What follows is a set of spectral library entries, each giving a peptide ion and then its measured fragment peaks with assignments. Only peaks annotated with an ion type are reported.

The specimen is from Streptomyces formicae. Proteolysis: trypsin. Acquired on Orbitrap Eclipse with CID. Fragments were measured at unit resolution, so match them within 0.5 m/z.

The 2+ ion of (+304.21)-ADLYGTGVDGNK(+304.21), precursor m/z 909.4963
376.32:88 [b(1)]
451.32:125 [y(1)]
491.27:467 [b(2)]
604.43:258 [b(3)]
622.40:792 [y(3)]
737.45:275 [y(4)]
739.46:85 [a(4)]
767.46:321 [b(4)]
824.49:151 [b(5)]
893.46:252 [y(6)]
897.49:92 [a(6)]
900.54:230 [precursor-H2O^2]
925.52:129 [b(6)]
994.60:145 [y(7)]
1051.54:443 [y(8)]
1081.62:246 [b(8)]
1196.64:1000 [b(9)]
1214.62:260 [y(9)]
1327.76:466 [y(10)]
1367.65:156 [b(11)]
1442.80:190 [y(11)]
Estimated probability: 99%